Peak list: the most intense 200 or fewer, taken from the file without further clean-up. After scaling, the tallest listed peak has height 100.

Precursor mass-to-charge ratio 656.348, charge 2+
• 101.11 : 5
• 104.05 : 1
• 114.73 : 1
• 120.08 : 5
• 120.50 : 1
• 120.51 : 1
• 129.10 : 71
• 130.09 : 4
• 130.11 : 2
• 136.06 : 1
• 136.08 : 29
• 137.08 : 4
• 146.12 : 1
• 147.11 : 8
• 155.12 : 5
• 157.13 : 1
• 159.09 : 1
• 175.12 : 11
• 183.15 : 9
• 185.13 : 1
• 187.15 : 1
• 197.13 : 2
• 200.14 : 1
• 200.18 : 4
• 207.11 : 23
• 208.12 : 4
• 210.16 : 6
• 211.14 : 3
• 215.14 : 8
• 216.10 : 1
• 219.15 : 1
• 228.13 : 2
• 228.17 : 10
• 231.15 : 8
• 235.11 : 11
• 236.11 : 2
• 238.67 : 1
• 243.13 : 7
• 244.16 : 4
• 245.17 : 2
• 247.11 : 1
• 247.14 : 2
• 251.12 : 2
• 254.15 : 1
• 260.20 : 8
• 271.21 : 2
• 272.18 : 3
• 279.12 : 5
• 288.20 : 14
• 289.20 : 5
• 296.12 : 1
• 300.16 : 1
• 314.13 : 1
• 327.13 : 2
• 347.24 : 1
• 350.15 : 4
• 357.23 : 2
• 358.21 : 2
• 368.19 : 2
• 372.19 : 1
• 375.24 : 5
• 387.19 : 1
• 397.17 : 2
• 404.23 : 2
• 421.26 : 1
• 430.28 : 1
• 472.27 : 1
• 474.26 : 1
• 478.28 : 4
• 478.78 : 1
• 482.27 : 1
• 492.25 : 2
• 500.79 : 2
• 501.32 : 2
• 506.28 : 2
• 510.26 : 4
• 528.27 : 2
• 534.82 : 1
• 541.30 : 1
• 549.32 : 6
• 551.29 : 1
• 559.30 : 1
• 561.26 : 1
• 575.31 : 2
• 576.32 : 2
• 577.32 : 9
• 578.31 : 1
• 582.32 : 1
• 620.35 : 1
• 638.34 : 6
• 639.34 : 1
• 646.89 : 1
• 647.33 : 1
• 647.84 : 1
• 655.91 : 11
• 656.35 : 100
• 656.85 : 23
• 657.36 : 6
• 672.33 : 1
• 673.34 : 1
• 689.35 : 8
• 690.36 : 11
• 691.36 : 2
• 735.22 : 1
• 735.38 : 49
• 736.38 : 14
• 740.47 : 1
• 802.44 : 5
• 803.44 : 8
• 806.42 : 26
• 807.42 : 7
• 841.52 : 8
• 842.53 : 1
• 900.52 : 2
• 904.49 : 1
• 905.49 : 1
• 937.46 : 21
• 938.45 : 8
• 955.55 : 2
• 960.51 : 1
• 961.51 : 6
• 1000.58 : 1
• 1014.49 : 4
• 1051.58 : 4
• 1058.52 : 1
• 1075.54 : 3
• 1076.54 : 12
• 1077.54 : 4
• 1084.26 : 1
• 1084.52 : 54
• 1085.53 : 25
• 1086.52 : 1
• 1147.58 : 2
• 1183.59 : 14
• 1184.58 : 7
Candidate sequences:
1) KVFMAPSFTQR (confidence 99%)
Intensity explained: 34%
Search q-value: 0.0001
Protein's organism: Psylliodes chrysocephalus
Measured neutral mass: 1310.681 Da
Stretches of unproven order: P6-S7, T9-Q10
What each peak is:
y(1) 175.12
y(3) 404.23
y(4) 551.29
y(6) 735.38
y(6)(2+) 368.19
y(7) 806.42
y(8) 937.46
y(9) 1084.52
y(10) 1183.59
b(2) 228.17
b(3) 375.24
b(4) 506.28
b(5) 577.32
b(2)-H2O 210.16
b(2)-NH3 211.14
b(3)-H2O 357.23
b(3)-NH3 358.21
b(5)-H2O 559.30
a(1) 101.11
a(2) 200.18
a(3) 347.24
a(4) 478.28
parent-NH3(2+) 647.84
imm. M 104.05
imm. F 120.08
y(6) 13C 736.38
y(7) 13C 807.42
y(8) 13C 938.45
y(9) 13C 1085.53

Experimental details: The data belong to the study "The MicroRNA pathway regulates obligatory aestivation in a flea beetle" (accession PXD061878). This one is from Psylliodes chrysocephalus. Conditions of this sample: material: whole body, adult females (pool of 4). Proteins were subjected to digestion with trypsin. MS/MS on Q Exactive, fragmentation by HCD.